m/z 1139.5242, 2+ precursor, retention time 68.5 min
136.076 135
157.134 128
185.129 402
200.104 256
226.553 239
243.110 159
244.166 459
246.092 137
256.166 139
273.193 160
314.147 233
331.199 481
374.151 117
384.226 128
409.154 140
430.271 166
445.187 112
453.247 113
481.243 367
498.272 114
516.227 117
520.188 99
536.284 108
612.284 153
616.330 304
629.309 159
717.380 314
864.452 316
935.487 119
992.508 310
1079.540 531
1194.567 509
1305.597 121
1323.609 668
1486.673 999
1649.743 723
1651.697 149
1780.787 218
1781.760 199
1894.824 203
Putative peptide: LAAQNMYYEDSGAFTGEVSPK
Match confidence: 99%
Modified residues: none
Bonds covered: 17 of 20
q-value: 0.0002
Measured neutral mass: 2277.034 Da
Residues the ladder does not order: L1-A2, G16-E17, P20-K21
Labelled peaks:
136.076 135 Y immonium
157.134 128 a2
185.129 402 b2
200.104 256 int. AQ
226.553 239 none
243.110 159 int. QN
244.166 459 y2
246.092 137 int. NM
256.166 139 b3
273.193 160 none
314.147 233 int. AQN
331.199 481 y3
374.151 117 int. QNM
384.226 128 b4
409.154 140 int. NMY
430.271 166 y4
445.187 112 int. AQNM
453.247 113 none
481.243 367 b5-NH3
498.272 114 b5
516.227 117 none
520.188 99 none
536.284 108 none
612.284 153 b6-NH3
616.330 304 y6
629.309 159 b6
717.380 314 y7
864.452 316 y8
935.487 119 y9
992.508 310 y10
1079.540 531 y11
1194.567 509 y12
1305.597 121 y13-H2O
1323.609 668 y13
1486.673 999 y14
1649.743 723 y15
1651.697 149 none
1780.787 218 y16
1781.760 199 none
1894.824 203 y17

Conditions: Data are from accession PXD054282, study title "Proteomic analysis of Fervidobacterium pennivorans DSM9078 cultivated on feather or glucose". Sample species: Fervidobacterium pennivorans DSM 9078. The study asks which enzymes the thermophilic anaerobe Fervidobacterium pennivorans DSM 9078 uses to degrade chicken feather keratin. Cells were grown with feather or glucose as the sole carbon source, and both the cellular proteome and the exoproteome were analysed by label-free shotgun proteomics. Proteolysis was carried out with trypsin. Source instrument: Orbitrap Exploris 480.